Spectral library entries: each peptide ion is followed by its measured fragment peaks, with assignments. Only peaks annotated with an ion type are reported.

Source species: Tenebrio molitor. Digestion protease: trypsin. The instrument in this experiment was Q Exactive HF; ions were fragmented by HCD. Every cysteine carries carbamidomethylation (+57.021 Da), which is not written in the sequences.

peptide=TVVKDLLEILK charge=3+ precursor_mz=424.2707
129.102 / 0.85 = y1-H2O
130.086 / 0.20 = y1-NH3
147.113 / 0.37 = y1
173.129 / 1.00 = a2
183.113 / 0.05 = b2-H2O
201.123 / 0.39 = b2
260.198 / 0.18 = y2
282.182 / 0.05 = b3-H2O
342.202 / 0.04 = internal DLL
343.198 / 0.05 = internal VKD
373.279 / 0.13 = y3
428.285 / 0.04 = b4
471.245 / 0.10 = internal DLLE
477.795 / 0.05 = y8-NH3++
484.314 / 0.06 = y4-H2O
486.312 / 0.10 = y8++
502.324 / 0.12 = y4
535.844 / 0.05 = y9++
728.492 / 0.05 = y6
843.514 / 0.23 = y7
Reliability: 0.99

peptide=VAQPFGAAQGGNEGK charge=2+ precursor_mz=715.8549
120.081 / 0.14 = F immonium
129.102 / 0.44 = y1-H2O
130.086 / 0.10 = y1-NH3
143.118 / 0.29 = a2
147.113 / 0.22 = y1
171.113 / 0.37 = b2
200.103 / 0.11 = internal AQ
204.134 / 0.19 = y2
217.133 / 0.23 = internal PF-CO
226.118 / 0.09 = internal QP
245.128 / 0.10 = internal PF
257.124 / 0.21 = internal AQG
299.172 / 0.25 = b3
302.149 / 0.10 = internal PFG
561.262 / 0.36 = y6
566.773 / 0.42 = y12++
621.798 / 0.20 = y13-H2O++
689.320 / 0.13 = y7
760.361 / 0.41 = y8
831.395 / 0.12 = y9
888.417 / 0.47 = y10
1035.484 / 0.23 = y11
1115.514 / 0.11 = y12-NH3
1132.540 / 1.00 = y12
Reliability: 0.99

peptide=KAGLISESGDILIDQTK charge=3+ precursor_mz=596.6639
120.081 / 0.47 = b3-H2O++
129.102 / 0.69 = y1-H2O
130.086 / 0.18 = y1-NH3
147.113 / 0.31 = y1
173.128 / 0.23 = internal IS-CO
199.181 / 0.28 = internal LI-CO
201.123 / 0.37 = internal IS
217.081 / 0.09 = internal SE
227.175 / 0.16 = internal LI
229.118 / 0.17 = internal DI
244.091 / 0.09 = internal DQ
248.160 / 0.17 = y2
260.088 / 0.10 = internal SGD
342.201 / 0.08 = internal DIL
358.209 / 0.12 = y3-H2O
359.189 / 0.15 = y3-NH3
370.246 / 0.09 = b4
376.218 / 0.18 = y3
455.334 / 0.08 = a5
483.328 / 0.25 = b5
491.246 / 0.62 = y4
604.330 / 1.00 = y5
698.377 / 0.07 = b14-NH3++
699.404 / 0.23 = b7
717.414 / 0.72 = y6
766.419 / 0.09 = y14++
940.469 / 0.09 = b10-H2O
958.483 / 0.94 = b10
1071.570 / 0.30 = b11
Reliability: 0.99